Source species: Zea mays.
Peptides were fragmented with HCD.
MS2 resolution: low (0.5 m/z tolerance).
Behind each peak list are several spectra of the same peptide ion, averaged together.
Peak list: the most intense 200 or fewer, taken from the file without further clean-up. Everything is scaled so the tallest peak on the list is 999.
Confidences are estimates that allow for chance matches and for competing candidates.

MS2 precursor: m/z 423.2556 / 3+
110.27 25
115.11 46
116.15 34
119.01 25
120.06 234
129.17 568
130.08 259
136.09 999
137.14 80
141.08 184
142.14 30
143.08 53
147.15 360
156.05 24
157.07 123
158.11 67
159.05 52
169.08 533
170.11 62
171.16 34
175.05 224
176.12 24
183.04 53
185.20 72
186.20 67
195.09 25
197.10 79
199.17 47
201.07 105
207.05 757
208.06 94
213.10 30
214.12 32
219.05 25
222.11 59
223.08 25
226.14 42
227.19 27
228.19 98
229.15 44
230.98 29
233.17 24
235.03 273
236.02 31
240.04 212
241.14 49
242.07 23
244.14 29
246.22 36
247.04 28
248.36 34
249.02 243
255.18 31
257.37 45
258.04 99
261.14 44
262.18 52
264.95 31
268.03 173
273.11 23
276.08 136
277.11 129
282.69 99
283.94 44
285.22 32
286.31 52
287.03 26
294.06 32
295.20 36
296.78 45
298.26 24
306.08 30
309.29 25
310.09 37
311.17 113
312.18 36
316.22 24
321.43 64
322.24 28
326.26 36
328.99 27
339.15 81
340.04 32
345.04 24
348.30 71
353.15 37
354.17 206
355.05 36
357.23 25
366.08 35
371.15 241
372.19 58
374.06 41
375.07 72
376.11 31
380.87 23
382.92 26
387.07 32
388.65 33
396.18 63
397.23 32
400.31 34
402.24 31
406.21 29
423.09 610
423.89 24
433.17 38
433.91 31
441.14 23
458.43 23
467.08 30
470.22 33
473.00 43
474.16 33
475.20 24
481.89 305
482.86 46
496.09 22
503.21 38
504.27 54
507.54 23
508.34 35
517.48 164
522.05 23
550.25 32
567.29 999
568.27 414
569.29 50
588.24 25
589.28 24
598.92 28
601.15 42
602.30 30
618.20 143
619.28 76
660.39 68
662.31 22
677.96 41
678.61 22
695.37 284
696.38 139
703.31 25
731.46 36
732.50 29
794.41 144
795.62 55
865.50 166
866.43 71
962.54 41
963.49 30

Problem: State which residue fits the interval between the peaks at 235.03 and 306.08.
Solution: Gap of 71.05 observed, consistent with residue mass 71.04 for alanine (A).

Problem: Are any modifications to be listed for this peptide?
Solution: No, none.

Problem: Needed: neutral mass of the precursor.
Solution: 1266.745 Da. Working: subtract the proton mass 1.00728 from the m/z, then multiply by 3.

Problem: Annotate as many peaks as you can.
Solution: immonium Y (136.09); y1-18 (157.07); y1 (175.05); a2 (207.05); b2 (235.03); b3 (306.08); y3-17 (354.17); y3-17 iso1 (355.05); y3 (371.15); y3 iso1 (372.19); y4 (470.22); y9^2+ (481.89); y10^2+ (517.48); y5 (567.29); y5 iso1 (568.27); y6 (695.37); y6 iso1 (696.38); y7 (794.41); y8 (865.50); y8 iso1 (866.43); y9 (962.54); y9 iso1 (963.49)

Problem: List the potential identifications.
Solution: AYAPAVKPVPVR (firm)

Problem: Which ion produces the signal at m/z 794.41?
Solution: The annotation at m/z 794.41 is y7, which stands for the last 7 residues (VKPVPVR), charge 1+.

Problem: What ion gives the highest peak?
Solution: That peak, m/z 136.09, is immonium Y: the immonium ion of tyrosine.